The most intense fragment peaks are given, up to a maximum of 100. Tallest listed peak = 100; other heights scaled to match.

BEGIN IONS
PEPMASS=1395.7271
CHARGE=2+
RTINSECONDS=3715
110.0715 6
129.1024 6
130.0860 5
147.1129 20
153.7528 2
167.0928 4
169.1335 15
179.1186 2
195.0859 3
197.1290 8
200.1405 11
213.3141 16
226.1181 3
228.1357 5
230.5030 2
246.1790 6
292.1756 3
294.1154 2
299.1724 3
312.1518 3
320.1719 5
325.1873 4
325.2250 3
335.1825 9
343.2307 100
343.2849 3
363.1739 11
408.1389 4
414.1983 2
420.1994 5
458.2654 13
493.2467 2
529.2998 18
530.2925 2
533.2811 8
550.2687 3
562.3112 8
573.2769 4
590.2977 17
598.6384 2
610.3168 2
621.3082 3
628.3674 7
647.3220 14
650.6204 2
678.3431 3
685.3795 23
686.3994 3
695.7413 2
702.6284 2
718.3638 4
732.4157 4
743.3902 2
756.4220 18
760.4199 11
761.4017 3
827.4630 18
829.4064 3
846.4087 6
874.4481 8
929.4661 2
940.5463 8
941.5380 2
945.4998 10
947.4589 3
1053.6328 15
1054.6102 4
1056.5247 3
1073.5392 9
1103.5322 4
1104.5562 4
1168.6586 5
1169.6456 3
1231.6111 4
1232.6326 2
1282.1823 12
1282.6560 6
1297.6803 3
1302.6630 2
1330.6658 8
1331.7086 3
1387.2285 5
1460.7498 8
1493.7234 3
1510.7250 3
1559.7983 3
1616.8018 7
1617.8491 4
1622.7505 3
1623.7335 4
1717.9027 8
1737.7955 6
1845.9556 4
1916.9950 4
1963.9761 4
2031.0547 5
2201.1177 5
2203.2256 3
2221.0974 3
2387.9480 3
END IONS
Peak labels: 147.1129 is y1, 246.1790 is y2, 343.2307 is y3, 458.2654 is y4, 529.2998 is y5, 628.3674 is y6, 685.3795 is y7, 756.4220 is y8, 827.4630 is y9, 940.5463 is y10, 1053.6328 is y11, 1168.6586 is y12, 1297.6803 is y13, 1460.7498 is y14, 1717.9027 is y17, 1845.9556 is y18, 1916.9950 is y19, 2031.0547 is y20, 2201.1177 is y22, 1282.1823 is y26²⁺, 228.1357 is b2, 325.1873 is b3, 590.2977 is b6, 647.3220 is b7, 760.4199 is b8, 874.4481 is b9, 945.4998 is b10, 1073.5392 is b11, 1231.6111 is b13, 1330.6658 is b14, 1493.7234 is b15, 1737.7955 is b17, 1963.9761 is b19, 129.1024 is y1-H2O, 130.0860 is y1-NH3, 325.2250 is y3-H2O, 573.2769 is b6-NH3, 743.3902 is b8-NH3, 1056.5247 is b11-NH3, 200.1405 is a2, 562.3112 is a6, 732.4157 is a8, 1387.2285 is precursor-NH3²⁺, 167.0928 is internal-GH-CO, 169.1335 is internal-PV-CO, 195.0859 is internal-GH, 197.1290 is internal-PV, 226.1181 is internal-PAG, 299.1724 is internal-LNA, 363.1739 is internal-PAGH, 408.1389 is internal-YED, 420.1994 is internal-PAGHG, 533.2811 is internal-PAGHGL, 110.0715 is H immonium
Shortlist:
1. NLPAGHGLNAQTGVYEDLLAAGVADPVK: 99%
Chemical formula: C123H196N34O40; Monoisotopic mass: 2789.4348 Da; Error: +1.7 ppm; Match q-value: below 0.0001; Protein match: Chaperonin GroEL 2 (groEL2, P9WPE7); Location: 468-495; Neutral mass: 2789.440 Da

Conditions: The material is from Mycobacterium tuberculosis. Sample conditions: material: cells; medium: Middlebrook 7H9 with OADC; extract: whole-cell lysate, in-gel trypsin digest. The protein sample was treated with trypsin for digestion. The instrument used was Q Exactive.